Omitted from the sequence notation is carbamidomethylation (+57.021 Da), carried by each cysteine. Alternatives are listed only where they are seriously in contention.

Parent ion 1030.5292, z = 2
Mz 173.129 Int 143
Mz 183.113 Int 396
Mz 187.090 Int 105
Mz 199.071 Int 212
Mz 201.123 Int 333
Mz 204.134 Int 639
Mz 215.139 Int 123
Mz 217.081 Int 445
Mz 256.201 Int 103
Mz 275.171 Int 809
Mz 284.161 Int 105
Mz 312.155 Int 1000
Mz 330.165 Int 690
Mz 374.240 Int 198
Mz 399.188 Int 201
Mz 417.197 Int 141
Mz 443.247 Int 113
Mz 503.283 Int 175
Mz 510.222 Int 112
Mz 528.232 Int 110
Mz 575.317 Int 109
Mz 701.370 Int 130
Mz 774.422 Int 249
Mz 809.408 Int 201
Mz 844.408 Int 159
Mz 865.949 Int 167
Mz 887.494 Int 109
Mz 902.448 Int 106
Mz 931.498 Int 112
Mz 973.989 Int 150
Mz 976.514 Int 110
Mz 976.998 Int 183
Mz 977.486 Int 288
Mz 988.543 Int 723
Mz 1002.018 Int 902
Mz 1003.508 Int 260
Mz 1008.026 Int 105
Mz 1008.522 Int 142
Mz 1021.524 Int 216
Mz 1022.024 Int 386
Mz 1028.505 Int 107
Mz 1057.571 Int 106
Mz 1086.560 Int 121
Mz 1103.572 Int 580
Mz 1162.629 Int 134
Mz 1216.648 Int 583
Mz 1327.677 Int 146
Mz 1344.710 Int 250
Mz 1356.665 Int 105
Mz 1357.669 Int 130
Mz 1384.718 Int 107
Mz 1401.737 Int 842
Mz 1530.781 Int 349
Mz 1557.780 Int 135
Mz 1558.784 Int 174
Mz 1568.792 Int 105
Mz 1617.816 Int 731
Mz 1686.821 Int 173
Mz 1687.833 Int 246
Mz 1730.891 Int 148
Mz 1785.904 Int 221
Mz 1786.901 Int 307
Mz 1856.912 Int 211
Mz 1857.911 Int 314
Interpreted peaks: nothing assigned
Peptide: no confident match
Measured neutral mass: 2059.044 Da

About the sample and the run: Sample conditions: method: data-dependent acquisition. Digestion was done with trypsin. Fragmentation type: HCD.